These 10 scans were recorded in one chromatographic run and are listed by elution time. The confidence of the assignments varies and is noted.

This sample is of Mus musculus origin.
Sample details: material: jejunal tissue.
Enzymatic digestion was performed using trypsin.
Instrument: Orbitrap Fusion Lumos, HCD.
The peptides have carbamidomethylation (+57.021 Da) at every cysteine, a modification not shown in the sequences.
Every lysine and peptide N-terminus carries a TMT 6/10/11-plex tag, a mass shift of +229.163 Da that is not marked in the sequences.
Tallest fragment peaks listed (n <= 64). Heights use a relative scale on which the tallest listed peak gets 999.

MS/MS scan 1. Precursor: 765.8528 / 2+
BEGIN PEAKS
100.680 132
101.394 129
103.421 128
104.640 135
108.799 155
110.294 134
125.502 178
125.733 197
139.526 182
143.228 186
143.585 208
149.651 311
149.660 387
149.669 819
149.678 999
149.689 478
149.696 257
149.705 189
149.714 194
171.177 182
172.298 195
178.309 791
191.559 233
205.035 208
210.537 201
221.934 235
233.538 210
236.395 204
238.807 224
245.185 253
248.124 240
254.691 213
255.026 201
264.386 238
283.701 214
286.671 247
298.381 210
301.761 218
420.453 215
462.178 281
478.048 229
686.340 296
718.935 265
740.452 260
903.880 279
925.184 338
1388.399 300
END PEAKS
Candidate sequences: {"GGGGGGGGPGGEQETQ": "low, 60%", "other": "low, 40%"}
Assignments:
248.124	y(2)
686.340	b(8)

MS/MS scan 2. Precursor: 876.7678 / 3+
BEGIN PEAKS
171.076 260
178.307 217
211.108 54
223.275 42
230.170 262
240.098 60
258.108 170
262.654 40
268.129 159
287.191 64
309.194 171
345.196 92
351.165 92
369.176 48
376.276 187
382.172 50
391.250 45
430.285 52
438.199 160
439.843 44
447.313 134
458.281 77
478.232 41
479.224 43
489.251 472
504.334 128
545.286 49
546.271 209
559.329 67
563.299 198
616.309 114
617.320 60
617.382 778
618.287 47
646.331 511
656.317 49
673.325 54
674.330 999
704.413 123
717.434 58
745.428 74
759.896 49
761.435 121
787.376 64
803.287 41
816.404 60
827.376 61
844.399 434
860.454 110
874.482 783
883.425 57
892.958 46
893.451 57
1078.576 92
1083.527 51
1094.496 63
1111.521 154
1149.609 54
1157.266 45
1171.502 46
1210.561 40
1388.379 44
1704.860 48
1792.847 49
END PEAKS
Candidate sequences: {"GSDGQP(+15.99)GPP(+15.99)GPP(+15.99)GTAGFP(+15.99)GSP(+15.99)GAK": "low, 50%", "GSDGQP(+15.99)GP(+15.99)PGPP(+15.99)GTAGFP(+15.99)GSP(+15.99)GAK": "very low, 15%", "other": "very low, 35%"}
Too few site-determining ions to place the modification firmly.
Assignments (first sequence):
376.276	y(1)
447.313	y(2)
504.334	y(3)
617.382	y(4)
309.194	y(4)^2
704.413	y(5)
761.435	y(6)
874.482	y(7)
1078.576	y(9)
1149.609	y(10)
892.958	y(17)^2
287.191	b(1)
489.251	b(3)
546.271	b(4)
674.330	b(5)
787.376	b(6)
844.399	b(7)
1111.521	b(10)
430.285	y(2)-NH3
617.320	y(11)-NH3^2
656.317	b(5)-H2O
827.376	b(7)-NH3
1094.496	b(10)-NH3
646.331	a(5)
816.404	a(7)
1083.527	a(10)
171.076	internal P(+15.99)G
211.108	internal PP(+15.99)
240.098	internal P(+15.99)GS-H2O
258.108	internal P(+15.99)GS
268.129	internal P(+15.99)GP
369.176	internal PP(+15.99)GT
438.199	internal P(+15.99)GPP(+15.99)G
478.232	internal PP(+15.99)GPP(+15.99)
230.170	tag ion

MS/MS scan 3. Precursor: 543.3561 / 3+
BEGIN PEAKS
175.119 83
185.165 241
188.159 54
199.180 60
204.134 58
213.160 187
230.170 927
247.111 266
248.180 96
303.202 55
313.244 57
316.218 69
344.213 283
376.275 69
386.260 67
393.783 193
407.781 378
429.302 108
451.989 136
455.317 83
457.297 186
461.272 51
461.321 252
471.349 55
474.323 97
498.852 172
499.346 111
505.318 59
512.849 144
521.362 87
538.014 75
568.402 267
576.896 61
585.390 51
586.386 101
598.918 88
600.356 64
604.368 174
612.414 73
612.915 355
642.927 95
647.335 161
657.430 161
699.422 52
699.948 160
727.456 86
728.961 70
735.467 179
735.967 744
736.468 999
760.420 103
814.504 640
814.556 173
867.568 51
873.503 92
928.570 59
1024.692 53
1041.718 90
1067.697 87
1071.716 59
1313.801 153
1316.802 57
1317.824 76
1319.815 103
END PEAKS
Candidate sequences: {"NLKPIKPM": "high, 95%"}
PTMs: only the fixed ones; Peptide ends: one end was not made by the enzyme; Order not shown by the fragments: P4-I5, P7-M8
Assignments:
247.111	y(2)
604.368	y(3)
814.504	y(5)
586.386	y(6)^2
642.927	y(7)^2
344.213	b(1)
457.297	b(2)
814.556	b(3)
407.781	b(3)^2
1024.692	b(5)
512.849	b(5)^2
316.218	a(1)
429.302	a(2)
568.402	internal LKP
230.170	tag ion

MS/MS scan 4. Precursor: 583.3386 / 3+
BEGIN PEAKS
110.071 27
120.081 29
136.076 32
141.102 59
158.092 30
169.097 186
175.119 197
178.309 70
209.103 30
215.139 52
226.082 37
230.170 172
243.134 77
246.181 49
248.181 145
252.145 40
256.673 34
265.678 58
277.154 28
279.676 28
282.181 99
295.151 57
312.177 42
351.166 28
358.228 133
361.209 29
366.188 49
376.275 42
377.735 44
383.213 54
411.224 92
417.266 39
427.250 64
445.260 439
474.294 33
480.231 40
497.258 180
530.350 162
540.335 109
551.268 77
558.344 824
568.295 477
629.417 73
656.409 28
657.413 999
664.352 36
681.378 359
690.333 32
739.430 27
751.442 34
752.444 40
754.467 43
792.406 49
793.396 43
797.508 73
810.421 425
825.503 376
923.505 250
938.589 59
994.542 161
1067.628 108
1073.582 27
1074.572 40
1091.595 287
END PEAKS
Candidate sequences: {"QSIVPALEIANAHR": "very high, 99%"}
PTMs: only the fixed ones; Peptide ends: one end was not made by the enzyme; Order not shown by the fragments: none
Assignments:
175.119	y(1)
312.177	y(2)
383.213	y(3)
497.258	y(4)
568.295	y(5)
681.378	y(6)
810.421	y(7)
923.505	y(8)
994.542	y(9)
1091.595	y(10)
358.228	b(1)
445.260	b(2)
558.344	b(3)
657.413	b(4)
754.467	b(5)
825.503	b(6)
938.589	b(7)
1067.628	b(8)
158.092	y(1)-NH3
295.151	y(2)-NH3
366.188	y(3)-NH3
480.231	y(4)-NH3
551.268	y(5)-NH3
664.352	y(6)-NH3
792.406	y(7)-H2O
793.396	y(7)-NH3
1073.582	y(10)-H2O
1074.572	y(10)-NH3
427.250	b(2)-H2O
540.335	b(3)-H2O
417.266	a(2)
530.350	a(3)
629.417	a(4)
797.508	a(6)
141.102	internal PA-CO
169.097	internal PA
209.103	internal AH
215.139	internal LE-CO
243.134	internal LE
282.181	internal PAL
411.224	internal PALE
110.071	imm. H
230.170	tag ion

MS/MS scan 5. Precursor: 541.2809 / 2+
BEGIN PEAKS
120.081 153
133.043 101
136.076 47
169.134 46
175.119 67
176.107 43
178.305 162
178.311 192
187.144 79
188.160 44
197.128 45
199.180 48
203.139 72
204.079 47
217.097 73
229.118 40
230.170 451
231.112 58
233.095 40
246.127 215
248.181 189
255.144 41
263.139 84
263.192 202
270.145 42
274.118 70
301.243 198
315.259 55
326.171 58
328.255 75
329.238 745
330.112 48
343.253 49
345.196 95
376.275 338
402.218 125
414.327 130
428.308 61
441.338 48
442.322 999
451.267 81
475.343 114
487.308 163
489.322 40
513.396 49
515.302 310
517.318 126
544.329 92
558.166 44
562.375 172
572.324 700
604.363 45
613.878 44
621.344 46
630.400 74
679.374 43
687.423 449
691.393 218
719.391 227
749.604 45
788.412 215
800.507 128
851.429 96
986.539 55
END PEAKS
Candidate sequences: {"DGLGFCAL": "very high, 98%"}
PTMs: only the fixed ones; Peptide ends: one end was not made by the enzyme; Order not shown by the fragments: A7-L8
Assignments:
203.139	y(2)
345.196	b(1)
402.218	b(2)
515.302	b(3)
572.324	b(4)
719.391	b(5)
487.308	a(3)
544.329	a(4)
691.393	a(5)
120.081	imm. F
133.043	imm. C(cam)
230.170	tag ion

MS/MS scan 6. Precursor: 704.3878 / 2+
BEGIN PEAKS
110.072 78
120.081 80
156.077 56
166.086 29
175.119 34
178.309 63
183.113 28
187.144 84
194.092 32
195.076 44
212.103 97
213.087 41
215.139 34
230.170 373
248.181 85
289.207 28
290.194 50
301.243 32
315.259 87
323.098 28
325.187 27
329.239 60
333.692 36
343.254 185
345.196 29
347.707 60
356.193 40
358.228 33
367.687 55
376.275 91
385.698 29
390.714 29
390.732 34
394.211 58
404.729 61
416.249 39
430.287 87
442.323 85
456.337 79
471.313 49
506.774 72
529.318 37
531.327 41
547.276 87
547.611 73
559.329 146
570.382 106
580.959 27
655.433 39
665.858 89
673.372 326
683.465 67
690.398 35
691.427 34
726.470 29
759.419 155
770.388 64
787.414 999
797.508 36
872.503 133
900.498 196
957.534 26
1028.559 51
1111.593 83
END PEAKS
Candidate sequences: {"LSENNIQTIF": "very high, 99%"}
PTMs: only the fixed ones; Peptide ends: one end was not made by the enzyme; Order not shown by the fragments: T8-I9
Assignments:
166.086	y(1)
343.254	b(1)
430.287	b(2)
559.329	b(3)
673.372	b(4)
787.414	b(5)
900.498	b(6)
1028.559	b(7)
770.388	b(5)-NH3
1111.593	b(8)-H2O
315.259	a(1)
759.419	a(5)
872.503	a(6)
187.144	internal TI-CO
215.139	internal TI
356.193	internal NIQ
120.081	imm. F
230.170	tag ion

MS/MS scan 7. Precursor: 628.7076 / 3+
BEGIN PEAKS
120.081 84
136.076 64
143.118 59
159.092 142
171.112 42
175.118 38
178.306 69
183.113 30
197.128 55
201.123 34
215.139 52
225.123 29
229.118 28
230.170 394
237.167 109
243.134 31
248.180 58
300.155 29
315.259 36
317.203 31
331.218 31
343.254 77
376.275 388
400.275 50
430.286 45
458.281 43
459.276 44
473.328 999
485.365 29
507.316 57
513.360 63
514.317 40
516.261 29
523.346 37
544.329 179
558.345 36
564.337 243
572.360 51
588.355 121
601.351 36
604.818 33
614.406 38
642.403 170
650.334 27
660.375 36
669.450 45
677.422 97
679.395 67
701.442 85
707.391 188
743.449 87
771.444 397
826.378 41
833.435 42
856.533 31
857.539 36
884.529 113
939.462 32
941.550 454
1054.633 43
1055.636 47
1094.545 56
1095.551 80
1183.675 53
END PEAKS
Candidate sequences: {"LGLEELGIELDPK": "very high, 99%"}
PTMs: only the fixed ones; Peptide ends: one end was not made by the enzyme; Order not shown by the fragments: none
Assignments:
376.275	y(1)
473.328	y(2)
237.167	y(2)^2
588.355	y(3)
701.442	y(4)
343.254	b(1)
400.275	b(2)
513.360	b(3)
642.403	b(4)
771.444	b(5)
884.529	b(6)
941.550	b(7)
1054.633	b(8)
1183.675	b(9)
315.259	a(1)
485.365	a(3)
614.406	a(4)
743.449	a(5)
856.533	a(6)
143.118	internal GL-CO
171.112	internal GL
201.123	internal LD-CO
215.139	internal LE-CO
225.123	internal LE-H2O
229.118	internal LD
243.134	internal LE
300.155	internal GLE
230.170	tag ion
1055.636	b(8) 13C

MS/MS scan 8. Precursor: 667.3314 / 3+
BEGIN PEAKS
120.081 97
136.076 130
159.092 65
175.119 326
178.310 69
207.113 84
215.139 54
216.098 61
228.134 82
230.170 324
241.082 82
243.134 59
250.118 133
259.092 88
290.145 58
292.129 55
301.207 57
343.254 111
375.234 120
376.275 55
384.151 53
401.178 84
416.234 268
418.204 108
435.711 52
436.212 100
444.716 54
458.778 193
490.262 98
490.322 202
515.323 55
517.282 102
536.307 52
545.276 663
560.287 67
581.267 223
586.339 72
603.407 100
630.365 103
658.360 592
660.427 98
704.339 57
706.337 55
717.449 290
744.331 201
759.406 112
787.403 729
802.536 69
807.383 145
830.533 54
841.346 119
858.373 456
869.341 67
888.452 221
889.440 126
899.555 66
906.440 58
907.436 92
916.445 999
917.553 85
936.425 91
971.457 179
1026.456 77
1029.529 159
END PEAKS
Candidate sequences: {"ADELEELINYYQDR": "very high, 99%"}
PTMs: only the fixed ones; Peptide ends: one end was not made by the enzyme; Order not shown by the fragments: none
Assignments:
175.119	y(1)
290.145	y(2)
418.204	y(3)
581.267	y(4)
744.331	y(5)
858.373	y(6)
971.457	y(7)
301.207	b(1)
416.234	b(2)
545.276	b(3)
658.360	b(4)
787.403	b(5)
916.445	b(6)
1029.529	b(7)
401.178	y(3)-NH3
841.346	y(6)-NH3
517.282	a(3)
630.365	a(4)
759.406	a(5)
888.452	a(6)
215.139	internal EL-CO
228.134	internal IN
241.082	internal EE-H2O
243.134	internal EL
259.092	internal EE
292.129	internal YQ
136.076	imm. Y
230.170	tag ion

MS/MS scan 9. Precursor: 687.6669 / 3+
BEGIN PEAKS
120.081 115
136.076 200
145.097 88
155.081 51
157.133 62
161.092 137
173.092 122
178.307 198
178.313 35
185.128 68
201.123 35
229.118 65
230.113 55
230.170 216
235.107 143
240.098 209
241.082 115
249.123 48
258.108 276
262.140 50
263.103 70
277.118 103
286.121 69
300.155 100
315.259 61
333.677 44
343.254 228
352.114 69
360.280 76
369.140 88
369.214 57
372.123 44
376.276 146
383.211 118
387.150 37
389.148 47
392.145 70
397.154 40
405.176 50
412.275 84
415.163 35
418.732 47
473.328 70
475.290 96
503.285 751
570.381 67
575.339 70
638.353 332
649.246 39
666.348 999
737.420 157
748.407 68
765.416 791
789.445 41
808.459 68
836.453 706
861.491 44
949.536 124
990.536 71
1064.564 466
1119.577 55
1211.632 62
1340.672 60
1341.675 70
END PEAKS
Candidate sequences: {"LCYVALDFEQEMATAA": "very high, 99%"}
PTMs: only the fixed ones; Peptide ends: one end was not made by the enzyme; Order not shown by the fragments: Q10-A13
Assignments:
161.092	y(2)
262.140	y(3)
343.254	b(1)
503.285	b(2)
666.348	b(3)
765.416	b(4)
836.453	b(5)
949.536	b(6)
1064.564	b(7)
1211.632	b(8)
1340.672	b(9)
315.259	a(1)
475.290	a(2)
638.353	a(3)
737.420	a(4)
808.459	a(5)
145.097	internal AT-CO
155.081	internal AT-H2O
157.133	internal AL-CO
173.092	internal AT
185.128	internal AL
201.123	internal LD-CO
229.118	internal LD
230.113	internal EQ-CO
235.107	internal DF-CO
240.098	internal EQ-H2O
249.123	internal FE-CO
258.108	internal EQ
263.103	internal DF
277.118	internal FE
300.155	internal ALD
369.140	internal EQE-H2O
387.150	internal EQE
389.148	internal QEM
392.145	internal DFE
405.176	internal FEQ
120.081	imm. F
136.076	imm. Y
230.170	tag ion
1341.675	b(9) 13C

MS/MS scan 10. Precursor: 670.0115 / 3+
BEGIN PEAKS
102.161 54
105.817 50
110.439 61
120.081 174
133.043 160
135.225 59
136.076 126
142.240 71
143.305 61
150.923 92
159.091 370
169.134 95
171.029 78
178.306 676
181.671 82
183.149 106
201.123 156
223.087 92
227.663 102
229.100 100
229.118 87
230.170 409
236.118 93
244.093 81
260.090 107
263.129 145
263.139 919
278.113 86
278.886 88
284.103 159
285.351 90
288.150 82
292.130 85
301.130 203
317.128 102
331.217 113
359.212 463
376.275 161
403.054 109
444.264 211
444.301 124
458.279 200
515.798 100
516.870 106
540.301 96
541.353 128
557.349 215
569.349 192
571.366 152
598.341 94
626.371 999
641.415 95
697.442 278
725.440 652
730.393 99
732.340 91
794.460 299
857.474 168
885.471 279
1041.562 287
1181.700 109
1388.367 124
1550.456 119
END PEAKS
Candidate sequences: {"EPLGVCVGIGAWNYPF": "high, 90%"}
PTMs: only the fixed ones; Peptide ends: one end was not made by the enzyme; Order not shown by the fragments: P2-L3, V7-G8, I9-Y14, P15-F16
Assignments:
263.139	y(2)
359.212	b(1)
569.349	b(3)
626.371	b(4)
725.440	b(5)
885.471	b(6)
1041.562	b(8)
331.217	a(1)
541.353	a(3)
697.442	a(5)
857.474	a(6)
278.113	internal NY
301.130	internal WN
317.128	internal GVC
120.081	imm. F
133.043	imm. C(cam)
136.076	imm. Y
159.091	imm. W
230.170	tag ion